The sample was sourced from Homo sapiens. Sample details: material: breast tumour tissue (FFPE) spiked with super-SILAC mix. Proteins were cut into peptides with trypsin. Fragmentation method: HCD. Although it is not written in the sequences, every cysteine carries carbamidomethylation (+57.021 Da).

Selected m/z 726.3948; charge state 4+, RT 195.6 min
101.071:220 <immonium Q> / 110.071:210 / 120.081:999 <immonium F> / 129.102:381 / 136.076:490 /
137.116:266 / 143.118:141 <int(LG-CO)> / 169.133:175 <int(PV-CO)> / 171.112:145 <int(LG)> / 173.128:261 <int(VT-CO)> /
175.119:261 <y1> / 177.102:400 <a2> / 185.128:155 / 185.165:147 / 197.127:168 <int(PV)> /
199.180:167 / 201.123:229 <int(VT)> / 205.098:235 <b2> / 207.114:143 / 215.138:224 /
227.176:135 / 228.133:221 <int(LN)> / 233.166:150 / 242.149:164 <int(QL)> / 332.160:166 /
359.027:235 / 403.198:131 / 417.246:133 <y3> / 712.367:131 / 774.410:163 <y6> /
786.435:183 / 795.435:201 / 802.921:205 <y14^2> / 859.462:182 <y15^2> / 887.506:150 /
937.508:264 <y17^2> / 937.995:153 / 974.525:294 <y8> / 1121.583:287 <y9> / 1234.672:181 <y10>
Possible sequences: {"GFNPVTVNSLGVLNGAQLFSLNKDELR": "90%"}
Mods: none | Mass error: +5.2 ppm | Intensity explained: 58% | Bond coverage: 10 of 26 | From protein: Epidermal growth factor receptor kinase substrate 8 (EPS8, Q12929) | Residues: 738-764 | Organism: Homo sapiens